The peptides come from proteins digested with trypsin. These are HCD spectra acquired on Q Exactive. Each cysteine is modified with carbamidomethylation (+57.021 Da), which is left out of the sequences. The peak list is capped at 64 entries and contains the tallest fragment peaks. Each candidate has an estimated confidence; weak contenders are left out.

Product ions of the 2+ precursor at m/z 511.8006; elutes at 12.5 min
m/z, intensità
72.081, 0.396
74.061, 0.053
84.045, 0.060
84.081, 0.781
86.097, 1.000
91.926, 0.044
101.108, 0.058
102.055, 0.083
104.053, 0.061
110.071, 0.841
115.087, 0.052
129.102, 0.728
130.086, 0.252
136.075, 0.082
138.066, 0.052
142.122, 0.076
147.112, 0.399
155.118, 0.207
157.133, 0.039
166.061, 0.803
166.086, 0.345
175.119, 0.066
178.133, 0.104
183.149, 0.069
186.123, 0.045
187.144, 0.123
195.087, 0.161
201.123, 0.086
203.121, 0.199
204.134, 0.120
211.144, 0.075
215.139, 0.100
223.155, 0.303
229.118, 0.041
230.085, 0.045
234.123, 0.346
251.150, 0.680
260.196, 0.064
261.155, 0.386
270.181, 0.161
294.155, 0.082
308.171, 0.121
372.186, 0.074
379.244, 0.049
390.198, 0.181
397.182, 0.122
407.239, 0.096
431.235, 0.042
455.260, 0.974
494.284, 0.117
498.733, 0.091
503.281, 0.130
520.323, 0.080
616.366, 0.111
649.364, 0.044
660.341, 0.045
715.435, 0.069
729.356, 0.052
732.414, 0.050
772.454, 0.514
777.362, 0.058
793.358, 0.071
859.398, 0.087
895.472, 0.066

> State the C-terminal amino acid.
Lysine (K).

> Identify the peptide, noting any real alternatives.
IHGVIIEGGK - 0.90

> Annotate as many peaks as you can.
86.097 is Imm-L/I | 455.260 is y(9)²⁺ | 110.071 is Imm-H | 84.081 is Imm-K-NH3 | 129.102 is y(1)-H2O | 251.150 is b(2) | 772.454 is y(8) | 147.112 is y(1) | 72.081 is Imm-V | 261.155 is y(3) | 223.155 is a(2) | 130.086 is y(1)-NH3 | 390.198 is y(4) | 195.087 is HG internal | 270.181 is GVI internal | 503.281 is y(5) | 308.171 is b(3) | 204.134 is y(2) | 616.366 is y(6) | 407.239 is b(4) | 102.055 is Imm-E | 294.155 is HGV internal | 520.323 is b(5) | 372.186 is y(4)-H2O | 715.435 is y(7) | 84.045 is Imm-E-H2O | 101.108 is Imm-K | 379.244 is a(4) | 186.123 is y(2)-H2O

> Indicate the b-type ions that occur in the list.
b2, b3, b4 and b5.